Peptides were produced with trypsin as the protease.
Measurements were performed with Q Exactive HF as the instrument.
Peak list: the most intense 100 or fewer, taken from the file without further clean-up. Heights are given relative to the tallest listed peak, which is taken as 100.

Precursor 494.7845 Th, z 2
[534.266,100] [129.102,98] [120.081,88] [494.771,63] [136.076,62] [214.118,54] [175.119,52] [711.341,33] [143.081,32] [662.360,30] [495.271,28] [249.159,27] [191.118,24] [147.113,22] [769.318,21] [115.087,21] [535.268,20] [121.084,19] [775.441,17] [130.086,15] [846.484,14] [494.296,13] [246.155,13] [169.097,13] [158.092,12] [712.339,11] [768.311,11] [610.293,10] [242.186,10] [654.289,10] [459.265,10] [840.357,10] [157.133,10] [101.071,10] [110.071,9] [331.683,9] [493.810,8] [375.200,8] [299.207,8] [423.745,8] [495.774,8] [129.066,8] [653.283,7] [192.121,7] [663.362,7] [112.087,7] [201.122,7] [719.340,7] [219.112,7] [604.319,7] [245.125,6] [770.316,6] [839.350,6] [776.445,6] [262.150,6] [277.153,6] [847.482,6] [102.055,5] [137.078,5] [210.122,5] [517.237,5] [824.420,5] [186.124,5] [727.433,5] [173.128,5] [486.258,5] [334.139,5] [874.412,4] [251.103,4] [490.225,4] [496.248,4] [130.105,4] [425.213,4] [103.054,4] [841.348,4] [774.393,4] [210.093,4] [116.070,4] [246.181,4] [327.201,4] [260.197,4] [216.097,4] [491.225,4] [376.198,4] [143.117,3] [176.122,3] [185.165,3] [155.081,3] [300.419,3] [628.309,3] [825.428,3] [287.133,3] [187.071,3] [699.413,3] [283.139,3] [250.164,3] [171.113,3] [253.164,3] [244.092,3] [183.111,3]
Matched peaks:
534.266 → y4
120.081 → immonium F
214.118 → b3
175.119 → y1
143.081 → b2
662.360 → y5
115.087 → a2
535.268 → y4 13C
121.084 → immonium F 13C
775.441 → y6
846.484 → y7
158.092 → y1-17
242.186 → internal-LK
459.265 → y8^2
331.683 → y5^2
299.207 → a4
423.745 → y7^2
663.362 → y5 13C
112.087 → immonium R-17
776.445 → y6 13C
847.482 → y7 13C
517.237 → y4-17
186.124 → a3
327.201 → b4
176.122 → y1 13C
699.413 → b7
First choice: AAALKPFDR
Assignment confidence: 0.99
Error: +4.3 ppm
Intensity explained: 42%
Bonds covered: 7 of 8
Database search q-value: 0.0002
Measured neutral mass: 987.554 Da
Probably co-isolated: FADYDEAR (2+, m/z 493.71): b2 219.112, y2 246.155, b3 334.139, y3 375.200, y4 490.225, y5 653.283, y6 768.311, y7 839.350